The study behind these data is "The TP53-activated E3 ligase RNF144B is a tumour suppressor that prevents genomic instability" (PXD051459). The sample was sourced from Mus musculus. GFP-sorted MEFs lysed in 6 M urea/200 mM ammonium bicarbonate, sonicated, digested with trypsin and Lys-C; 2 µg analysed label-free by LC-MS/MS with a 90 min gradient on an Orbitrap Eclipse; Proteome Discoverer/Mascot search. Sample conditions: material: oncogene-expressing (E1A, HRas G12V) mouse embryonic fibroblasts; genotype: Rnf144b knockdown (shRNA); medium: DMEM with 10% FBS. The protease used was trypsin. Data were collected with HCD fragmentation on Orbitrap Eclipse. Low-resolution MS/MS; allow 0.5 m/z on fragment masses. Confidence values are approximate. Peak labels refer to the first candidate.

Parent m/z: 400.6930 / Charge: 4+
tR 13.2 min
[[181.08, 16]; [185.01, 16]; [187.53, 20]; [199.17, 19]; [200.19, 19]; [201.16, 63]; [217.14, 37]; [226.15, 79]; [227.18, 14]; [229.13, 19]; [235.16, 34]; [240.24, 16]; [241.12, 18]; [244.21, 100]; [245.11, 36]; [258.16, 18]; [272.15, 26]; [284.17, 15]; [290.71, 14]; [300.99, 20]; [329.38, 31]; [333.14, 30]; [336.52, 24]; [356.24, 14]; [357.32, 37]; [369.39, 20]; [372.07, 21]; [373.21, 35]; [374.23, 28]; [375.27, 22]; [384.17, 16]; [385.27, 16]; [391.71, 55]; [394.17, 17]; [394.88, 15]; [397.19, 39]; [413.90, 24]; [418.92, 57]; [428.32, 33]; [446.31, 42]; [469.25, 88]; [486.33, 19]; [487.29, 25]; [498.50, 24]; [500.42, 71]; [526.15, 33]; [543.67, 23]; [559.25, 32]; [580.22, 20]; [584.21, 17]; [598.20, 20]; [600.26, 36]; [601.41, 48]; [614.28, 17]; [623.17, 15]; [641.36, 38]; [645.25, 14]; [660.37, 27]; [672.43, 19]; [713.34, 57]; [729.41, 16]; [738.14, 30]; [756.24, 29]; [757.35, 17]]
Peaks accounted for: {"244.21": "y2", "372.07": "y3", "469.25": "y4", "598.20": "y5", "713.34": "y6", "357.32": "y6++", "413.90": "y7++", "226.15": "y2-H2O", "241.12": "b2-H2O"}
Assignment: EEREDDIDEPKPK
How sure: high, 99%
Also possible: n/a
PTMs: none; Theoretical neutral mass: 1598.7424 Da; Precursor error: +0.3 ppm; Matched intensity: 23%; Cleavages seen: 6 of 12; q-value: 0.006; Organism: Mus musculus